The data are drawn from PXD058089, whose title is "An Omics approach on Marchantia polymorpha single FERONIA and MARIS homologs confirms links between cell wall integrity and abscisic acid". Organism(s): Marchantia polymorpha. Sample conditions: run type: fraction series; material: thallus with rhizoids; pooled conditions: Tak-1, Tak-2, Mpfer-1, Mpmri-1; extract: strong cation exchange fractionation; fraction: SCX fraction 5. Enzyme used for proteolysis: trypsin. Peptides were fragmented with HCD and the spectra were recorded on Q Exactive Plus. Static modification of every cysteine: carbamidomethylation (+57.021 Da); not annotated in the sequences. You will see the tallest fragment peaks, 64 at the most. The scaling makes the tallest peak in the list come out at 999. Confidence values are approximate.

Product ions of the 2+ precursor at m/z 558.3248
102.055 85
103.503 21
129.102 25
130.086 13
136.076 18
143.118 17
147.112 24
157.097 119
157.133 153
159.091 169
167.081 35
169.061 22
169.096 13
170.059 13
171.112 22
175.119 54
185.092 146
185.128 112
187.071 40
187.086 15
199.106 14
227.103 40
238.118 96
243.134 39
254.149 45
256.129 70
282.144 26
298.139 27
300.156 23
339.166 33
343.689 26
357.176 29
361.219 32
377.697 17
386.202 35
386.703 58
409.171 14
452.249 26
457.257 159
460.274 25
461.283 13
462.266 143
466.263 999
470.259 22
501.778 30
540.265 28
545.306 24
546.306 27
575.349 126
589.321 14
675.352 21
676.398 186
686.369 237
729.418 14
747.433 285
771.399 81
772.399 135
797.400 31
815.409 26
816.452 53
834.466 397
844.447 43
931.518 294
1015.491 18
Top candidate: LAPSATLTSVR
Estimated confidence: 99%
Modified residues: none; Formula: C48H86N14O16; Protein: tripeptidyl-peptidase II (MARPO_0069s0029, A0A2R6WPB9); Organism: Marchantia polymorpha; Observed mass: 1114.635 Da; Stretches of unproven order: S9-V10
Ion assignments:
175.119,y1
361.219,y3
462.266,y4
575.349,y5
676.398,y6
747.433,y7
834.466,y8
931.518,y9
466.263,y9^2
501.778,y10^2
185.128,b2
729.418,y7-18
816.452,y8-18
457.257,y9-18^2
157.133,a2
157.097,int(PS-28)
167.081,int(PS-18)
169.096,int(AP)
185.092,int(PS)
238.118,int(APS-18)
256.129,int(APS)
357.176,int(PSAT)
470.259,int(PSATL)